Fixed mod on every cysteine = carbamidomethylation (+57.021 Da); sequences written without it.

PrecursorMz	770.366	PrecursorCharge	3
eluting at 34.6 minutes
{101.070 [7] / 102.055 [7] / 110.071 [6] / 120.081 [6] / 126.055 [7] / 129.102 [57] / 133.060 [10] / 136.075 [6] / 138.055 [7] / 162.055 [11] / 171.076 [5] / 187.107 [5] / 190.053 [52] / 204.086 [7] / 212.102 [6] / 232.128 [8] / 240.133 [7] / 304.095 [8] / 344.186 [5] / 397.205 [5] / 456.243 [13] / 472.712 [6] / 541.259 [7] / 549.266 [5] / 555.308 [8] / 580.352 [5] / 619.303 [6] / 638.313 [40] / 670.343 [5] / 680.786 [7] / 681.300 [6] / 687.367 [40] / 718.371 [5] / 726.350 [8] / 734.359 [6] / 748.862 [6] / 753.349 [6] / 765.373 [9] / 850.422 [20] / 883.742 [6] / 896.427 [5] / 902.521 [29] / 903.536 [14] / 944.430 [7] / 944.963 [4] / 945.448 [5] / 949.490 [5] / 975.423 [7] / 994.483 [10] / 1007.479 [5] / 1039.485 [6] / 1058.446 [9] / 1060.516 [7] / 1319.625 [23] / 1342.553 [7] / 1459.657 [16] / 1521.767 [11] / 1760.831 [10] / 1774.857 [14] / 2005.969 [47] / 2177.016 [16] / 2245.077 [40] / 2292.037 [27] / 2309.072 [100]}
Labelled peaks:
| m/z | ion |
|---|---|
| 133.060 | y1+ +N |
| 232.128 | y2+ +V |
| 687.367 | y6+ |
| 344.186 | y6++ |
| 850.422 | y7+ +Y |
| 949.490 | y8+ +V |
| 2005.969 | y17+ |
| 1060.516 | y18++ +N |
| 190.053 | b1+ +[+42.0106]-M[+15.9949] |
| 304.095 | b2+ +N |
| 1459.657 | b12+ |
| 975.423 | b16++ |
| 1039.485 | b17++ +K |
| 2177.016 | b18+ +V |
| 670.343 | y6-NH3+ |
| 994.483 | y17-H2O++ |
| 162.055 | a1+ |
| 2309.072 | parent+ |
| 456.243 | int(PTEK) |
| 555.308 | int(PTEKV) |
| 102.055 | imm. E |
| 136.075 | imm. Y |
Best candidate: [+42.0106]-M[+15.9949]NPNCARCGKIVYPTEKVN - fairly confident, 90%
Taxon: Homo sapiens | Neutral mass: 2308.076 Da

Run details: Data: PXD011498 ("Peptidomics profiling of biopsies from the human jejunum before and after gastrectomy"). The sample comes from Homo sapiens. Experimental condition: material: jejunum biopsy tissue; extract: peptides, guanidine HCl homogenate, acetonitrile precipitation, HLB solid phase extraction, reduced and alkylated. Digestion: none; peptides measured without protease treatment. Mass spectrometer used: Q Exactive.